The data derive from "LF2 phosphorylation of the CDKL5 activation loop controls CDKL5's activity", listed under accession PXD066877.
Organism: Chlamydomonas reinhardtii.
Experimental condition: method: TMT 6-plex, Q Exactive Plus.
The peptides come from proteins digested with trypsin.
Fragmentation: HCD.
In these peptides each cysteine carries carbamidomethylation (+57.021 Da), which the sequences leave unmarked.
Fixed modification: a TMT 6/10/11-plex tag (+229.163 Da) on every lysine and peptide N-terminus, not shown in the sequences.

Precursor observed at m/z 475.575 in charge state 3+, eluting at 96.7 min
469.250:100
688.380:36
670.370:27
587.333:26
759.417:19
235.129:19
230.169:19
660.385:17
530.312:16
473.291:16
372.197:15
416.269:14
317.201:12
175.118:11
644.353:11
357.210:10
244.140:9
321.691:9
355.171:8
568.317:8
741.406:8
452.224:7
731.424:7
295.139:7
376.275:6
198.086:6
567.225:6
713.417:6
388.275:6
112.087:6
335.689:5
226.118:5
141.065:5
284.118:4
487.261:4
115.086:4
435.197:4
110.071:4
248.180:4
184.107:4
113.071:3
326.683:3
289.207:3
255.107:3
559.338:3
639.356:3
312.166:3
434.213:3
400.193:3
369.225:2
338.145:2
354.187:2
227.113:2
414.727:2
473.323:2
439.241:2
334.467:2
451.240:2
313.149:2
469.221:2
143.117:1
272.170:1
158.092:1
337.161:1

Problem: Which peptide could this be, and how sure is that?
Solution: SVGGGTAVPQS[+79.9663]R (0.99)

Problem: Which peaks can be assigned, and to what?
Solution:
- imm. R-NH3, 112.087
- y1-NH3, 158.092
- y1, 175.118
- int PQ, 226.118
- intact tag, 230.169
- y4-H3PO4++, 235.129
- y2-H3PO4, 244.140
- y4++, 284.118
- a1, 289.207
- b1, 317.201
- y3-H3PO4, 372.197
- a2, 388.275
- b2, 416.269
- y4-H3PO4, 469.250
- b3, 473.291
- b4, 530.312
- a5, 559.338
- y4, 567.225
- y5-H3PO4, 568.317
- b5, 587.333
- y6-H3PO4, 639.356
- a6, 660.385
- b6-H2O, 670.370
- b6, 688.380
- a7, 731.424
- b7-H2O, 741.406
- b7, 759.417

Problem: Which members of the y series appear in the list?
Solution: y1 and y4.

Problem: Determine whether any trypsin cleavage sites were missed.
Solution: The peptide contains none.